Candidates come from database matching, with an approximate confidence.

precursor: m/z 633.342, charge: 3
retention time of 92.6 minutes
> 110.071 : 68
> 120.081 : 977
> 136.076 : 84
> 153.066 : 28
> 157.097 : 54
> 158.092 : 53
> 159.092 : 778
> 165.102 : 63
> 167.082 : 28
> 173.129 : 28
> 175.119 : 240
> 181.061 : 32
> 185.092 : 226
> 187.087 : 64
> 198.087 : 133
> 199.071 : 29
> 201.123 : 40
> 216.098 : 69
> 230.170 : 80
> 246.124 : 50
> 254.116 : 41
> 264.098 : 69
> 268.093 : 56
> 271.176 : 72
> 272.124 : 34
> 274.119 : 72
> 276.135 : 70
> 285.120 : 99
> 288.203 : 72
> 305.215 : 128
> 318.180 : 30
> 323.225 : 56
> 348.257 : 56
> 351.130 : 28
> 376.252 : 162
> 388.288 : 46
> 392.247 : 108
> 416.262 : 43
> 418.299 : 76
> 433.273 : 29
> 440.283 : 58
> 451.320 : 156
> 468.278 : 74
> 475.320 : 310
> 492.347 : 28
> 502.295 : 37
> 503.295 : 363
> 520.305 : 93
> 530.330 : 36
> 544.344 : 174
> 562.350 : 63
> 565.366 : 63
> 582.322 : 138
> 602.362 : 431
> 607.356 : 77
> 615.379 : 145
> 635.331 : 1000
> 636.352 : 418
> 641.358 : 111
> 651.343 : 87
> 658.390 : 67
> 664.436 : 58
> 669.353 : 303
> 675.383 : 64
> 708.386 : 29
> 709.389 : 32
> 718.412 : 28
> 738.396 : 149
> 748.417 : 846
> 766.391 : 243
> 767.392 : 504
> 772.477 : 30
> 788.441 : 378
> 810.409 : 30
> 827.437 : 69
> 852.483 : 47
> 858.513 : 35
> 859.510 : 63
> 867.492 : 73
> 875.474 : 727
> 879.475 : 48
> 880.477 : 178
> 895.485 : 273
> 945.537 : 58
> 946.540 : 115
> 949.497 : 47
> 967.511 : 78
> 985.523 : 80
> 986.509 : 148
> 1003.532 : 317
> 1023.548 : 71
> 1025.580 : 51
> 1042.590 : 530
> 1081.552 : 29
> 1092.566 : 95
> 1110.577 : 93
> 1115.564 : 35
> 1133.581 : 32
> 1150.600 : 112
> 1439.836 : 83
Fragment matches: 175.119 = y1, 288.203 = y2, 416.262 = y3, 503.295 = y4, 602.362 = y5, 788.441 = y6, 875.474 = y7, 1003.532 = y8, 1150.600 = y9, 392.247 = b1, 520.305 = b2, 635.331 = b3, 748.417 = b4, 895.485 = b5, 1023.548 = b6, 1110.577 = b7, 158.092 = y1-NH3, 271.176 = y2-NH3, 985.523 = y8-H2O, 986.509 = y8-NH3, 1133.581 = y9-NH3, 502.295 = b2-H2O, 1092.566 = b7-H2O, 867.492 = a5, 198.087 = int. QS-H2O, 216.098 = int. QS, 246.124 = int. SW-CO, 274.119 = int. SW, 276.135 = int. FQ, 120.081 = immonium F, 159.092 = immonium W, 305.215 = intact tag
Putative peptide: (tmtpro)-SQDLFQSWVSQLR, 99%
Mods: a TMTpro tag on the N-terminus
Formula: C79[13C]7H133N21[15N]2O25
Explained intensity: 55%
Cleavages seen: 12 of 12
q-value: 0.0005
Precursor neutral mass: 1897.004 Da
Residues the ladder does not order: none

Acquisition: The sample analysed here came from Rattus norvegicus. Experimental condition: material: hippocampus; time: young adult (8 weeks old at start); tmt mix: ethanol gavage and water gavage rats; fraction: 13. Enzymatic digestion was performed using trypsin. MS/MS acquired on Q Exactive HF.